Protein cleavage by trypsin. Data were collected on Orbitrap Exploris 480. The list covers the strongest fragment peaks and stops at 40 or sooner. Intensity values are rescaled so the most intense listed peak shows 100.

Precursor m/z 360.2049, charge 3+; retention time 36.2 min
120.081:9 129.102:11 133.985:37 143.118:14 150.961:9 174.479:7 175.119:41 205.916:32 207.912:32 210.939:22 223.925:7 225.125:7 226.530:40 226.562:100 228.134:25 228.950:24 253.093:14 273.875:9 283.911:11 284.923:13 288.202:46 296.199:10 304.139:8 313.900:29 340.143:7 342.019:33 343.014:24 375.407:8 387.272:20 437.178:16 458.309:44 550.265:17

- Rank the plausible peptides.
  SPHDLAAVLR, very high, 99%

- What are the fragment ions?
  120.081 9 n/a
129.102 11 n/a
133.985 37 n/a
143.118 14 n/a
150.961 9 n/a
174.479 7 n/a
175.119 41 y1
205.916 32 n/a
207.912 32 n/a
210.939 22 n/a
223.925 7 n/a
225.125 7 n/a
226.530 40 n/a
226.562 100 n/a
228.134 25 n/a
228.950 24 n/a
253.093 14 n/a
273.875 9 n/a
283.911 11 n/a
284.923 13 n/a
288.202 46 y2
296.199 10 n/a
304.139 8 b3-H2O
313.900 29 n/a
340.143 7 n/a
342.019 33 n/a
343.014 24 n/a
375.407 8 n/a
387.272 20 y3
437.178 16 b4
458.309 44 y4
550.265 17 b5